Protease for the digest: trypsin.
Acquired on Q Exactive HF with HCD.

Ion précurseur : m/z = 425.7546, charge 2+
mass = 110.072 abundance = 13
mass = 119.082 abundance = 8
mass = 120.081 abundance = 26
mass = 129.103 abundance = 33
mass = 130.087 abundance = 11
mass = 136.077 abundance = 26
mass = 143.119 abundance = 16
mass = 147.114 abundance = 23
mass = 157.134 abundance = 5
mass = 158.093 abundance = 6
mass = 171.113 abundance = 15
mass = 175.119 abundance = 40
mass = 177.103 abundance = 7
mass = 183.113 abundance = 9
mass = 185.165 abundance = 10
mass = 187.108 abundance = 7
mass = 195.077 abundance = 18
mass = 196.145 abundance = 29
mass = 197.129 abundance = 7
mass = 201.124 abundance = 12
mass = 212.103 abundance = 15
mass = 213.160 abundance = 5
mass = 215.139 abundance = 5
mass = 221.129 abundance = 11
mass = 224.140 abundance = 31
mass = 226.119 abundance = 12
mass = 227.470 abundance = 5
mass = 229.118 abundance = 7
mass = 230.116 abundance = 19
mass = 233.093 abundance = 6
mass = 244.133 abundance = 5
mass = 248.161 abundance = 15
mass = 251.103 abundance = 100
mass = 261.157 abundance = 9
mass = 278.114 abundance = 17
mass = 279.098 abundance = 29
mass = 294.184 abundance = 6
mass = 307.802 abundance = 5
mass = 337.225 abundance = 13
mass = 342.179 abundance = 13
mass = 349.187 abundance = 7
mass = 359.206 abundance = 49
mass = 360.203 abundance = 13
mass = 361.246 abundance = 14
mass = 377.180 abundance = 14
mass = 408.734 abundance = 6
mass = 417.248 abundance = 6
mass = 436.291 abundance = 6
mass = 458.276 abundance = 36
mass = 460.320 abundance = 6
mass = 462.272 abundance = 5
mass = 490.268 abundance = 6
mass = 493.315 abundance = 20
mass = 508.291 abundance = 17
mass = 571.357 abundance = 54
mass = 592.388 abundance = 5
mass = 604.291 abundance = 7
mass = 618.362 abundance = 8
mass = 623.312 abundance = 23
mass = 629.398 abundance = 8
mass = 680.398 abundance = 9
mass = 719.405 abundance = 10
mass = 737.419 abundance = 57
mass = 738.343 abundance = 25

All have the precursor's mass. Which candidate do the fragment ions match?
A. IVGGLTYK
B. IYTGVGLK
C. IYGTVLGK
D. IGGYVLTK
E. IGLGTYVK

Result: D, IGGYVLTK.

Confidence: 0.99
Annotated peaks: 129.103 y1-H2O | 130.087 y1-NH3 | 136.077 imm(Y) | 143.119 a2 | 147.114 y1 | 171.113 b2 | 248.161 y2 | 278.114 int. GGY | 360.203 y7-H2O++ | 361.246 y3 | 377.180 int. GGYV | 417.248 precursor-NH3++ | 460.320 y4 | 462.272 a5 | 490.268 b5 | 680.398 y6 | 719.405 y7-H2O | 737.419 y7